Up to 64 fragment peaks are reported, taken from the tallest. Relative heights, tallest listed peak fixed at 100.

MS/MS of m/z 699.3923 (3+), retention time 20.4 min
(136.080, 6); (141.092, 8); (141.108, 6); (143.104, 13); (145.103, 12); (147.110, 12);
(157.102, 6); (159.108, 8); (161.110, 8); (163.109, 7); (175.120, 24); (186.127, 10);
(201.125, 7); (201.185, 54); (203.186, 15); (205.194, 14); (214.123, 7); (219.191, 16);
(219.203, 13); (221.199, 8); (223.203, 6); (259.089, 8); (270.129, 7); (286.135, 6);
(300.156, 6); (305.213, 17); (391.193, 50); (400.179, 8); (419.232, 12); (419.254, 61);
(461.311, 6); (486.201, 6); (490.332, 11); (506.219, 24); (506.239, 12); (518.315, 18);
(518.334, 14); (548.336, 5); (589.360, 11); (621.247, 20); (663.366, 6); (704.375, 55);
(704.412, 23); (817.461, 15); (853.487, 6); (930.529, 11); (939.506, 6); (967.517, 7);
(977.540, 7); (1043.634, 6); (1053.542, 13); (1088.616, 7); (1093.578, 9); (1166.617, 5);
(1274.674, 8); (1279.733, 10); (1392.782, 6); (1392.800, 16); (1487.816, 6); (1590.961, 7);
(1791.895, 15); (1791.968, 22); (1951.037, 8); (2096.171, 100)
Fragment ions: 175.12 = y1 +R; 391.19 = y3 +SE; 506.22 = y4 +D; 621.25 = y5 +D; 1053.54 = y6 +K[iTRAQ8plex]; 1166.62 = y7 +I; 1279.73 = y8 +I; 1392.80 = y9 +I; 419.25 = b1 +[iTRAQ8plex]-N; 518.32 = b2 +V; 589.36 = b3 +A; 704.38 = b4 +D; 817.46 = b5 +I; 1043.63 = b7 +II; 1590.96 = b9 +K[iTRAQ8plex]D; 853.49 = b10++ +D; 490.33 = a2; 2096.17 = prec; 300.16 = int. ADI; 305.21 = cleaved tag
Possible peptides:
1) [iTRAQ8plex]-NVADIIIK[iTRAQ8plex]DDSER	secure
Modifications: an iTRAQ 8-plex tag on the N-terminus and an iTRAQ 8-plex tag on K8
Molecular formula: C76[13C]14H154N24[15N]2O30
Monoisotopic mass: 2095.1735 Da
Precursor mass error: -8.8 ppm
Share of listed intensity explained: 51%
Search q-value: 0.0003
Precursor neutral mass: 2095.155 Da
Residues the ladder does not order: S11-E12

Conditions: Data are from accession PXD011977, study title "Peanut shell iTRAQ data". The sample analysed here came from Arachis hypogaea. Sample conditions: run type: fraction series; material: shell; extract: high-pH reversed-phase peptide fraction; itraq channels: mixed treatment conditions. The peptides come from proteins digested with trypsin. The data come from TripleTOF 5600.